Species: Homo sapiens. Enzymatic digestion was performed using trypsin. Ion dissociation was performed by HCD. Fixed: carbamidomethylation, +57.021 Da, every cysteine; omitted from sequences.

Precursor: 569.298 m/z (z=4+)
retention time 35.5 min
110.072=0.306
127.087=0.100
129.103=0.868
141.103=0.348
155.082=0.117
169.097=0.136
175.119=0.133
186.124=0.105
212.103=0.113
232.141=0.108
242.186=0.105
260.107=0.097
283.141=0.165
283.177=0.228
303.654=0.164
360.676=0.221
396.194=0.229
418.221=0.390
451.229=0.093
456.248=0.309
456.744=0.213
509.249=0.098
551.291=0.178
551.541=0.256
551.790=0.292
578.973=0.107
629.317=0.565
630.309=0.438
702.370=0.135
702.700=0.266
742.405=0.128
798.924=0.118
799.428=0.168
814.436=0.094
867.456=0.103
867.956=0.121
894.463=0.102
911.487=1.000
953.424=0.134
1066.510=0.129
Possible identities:
1. APGGASVHNAMQ[Deamidated]LKPGKPNGWR	low, 60%
2. APGGASVHN[Deamidated]AMQLKPGKPNGWR	very low, 15%
3. APGGASVHNAMQLKPGKPNGWR picked at isotope +1	very low, 15%
Observed mass: 2273.163 Da
Peak labels (top candidate): 911.487 (y8); 629.317 (y5); 418.221 (y3); 141.103 (a2); 456.248 (y8++); 110.072 (imm. H); 551.790 (y21++++ 13C); 702.700 (y20+++); 551.541 (y21++++); 396.194 (b9++); 283.177 (internal KPG); 799.428 (y14++); 283.141 (b4); 169.097 (b2); 175.119 (y1); 742.405 (y13++); 867.956 (y15++); 155.082 (internal PG); 212.103 (internal PN); 578.973 (y15+++); 186.124 (internal GK); 242.186 (internal LK); 894.463 (y8-NH3); 127.087 (internal PG-CO); 814.436 (y7)